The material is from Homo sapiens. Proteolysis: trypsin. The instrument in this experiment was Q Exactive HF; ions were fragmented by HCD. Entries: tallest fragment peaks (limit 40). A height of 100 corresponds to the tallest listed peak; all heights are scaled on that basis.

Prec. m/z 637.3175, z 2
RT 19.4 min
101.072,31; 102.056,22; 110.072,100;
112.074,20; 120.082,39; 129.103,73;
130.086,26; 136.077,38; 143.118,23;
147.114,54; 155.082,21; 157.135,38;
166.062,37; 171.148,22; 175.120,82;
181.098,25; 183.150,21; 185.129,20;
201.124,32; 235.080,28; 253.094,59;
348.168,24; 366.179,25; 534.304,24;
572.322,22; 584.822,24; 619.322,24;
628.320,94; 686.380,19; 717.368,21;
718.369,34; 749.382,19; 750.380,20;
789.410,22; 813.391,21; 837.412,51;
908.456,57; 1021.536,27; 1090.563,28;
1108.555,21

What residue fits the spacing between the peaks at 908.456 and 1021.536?
The difference is 113.080, which corresponds to leucine or isoleucine (L/I), residue mass 113.084.

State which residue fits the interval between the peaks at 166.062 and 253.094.
Peak-to-peak difference 87.032; matches serine (S), residue mass 87.032.

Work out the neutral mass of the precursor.
1272.620 Da [(m/z − 1.00728) × 2].

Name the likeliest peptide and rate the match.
{"[+27.9949]-HSLASSEYPVR": 0.85}

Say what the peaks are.
m/z 110.072: imm H
m/z 175.120: y1
m/z 253.094: b2
m/z 908.456: y8
m/z 837.412: y7
m/z 136.077: imm Y
m/z 157.135: int LA-28
m/z 166.062: b1
m/z 201.124: int SL
m/z 235.080: b2-18
m/z 1090.563: y10-18
m/z 1021.536: y9
m/z 366.179: b3
m/z 348.168: b3-18
m/z 534.304: y4
m/z 102.056: imm E
m/z 185.129: int LA
m/z 750.380: y6

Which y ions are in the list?
y1, y4, y6, y7, y8 and y9.

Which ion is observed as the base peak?
The ion observed at m/z 110.072 is imm H. It represents the immonium ion of histidine.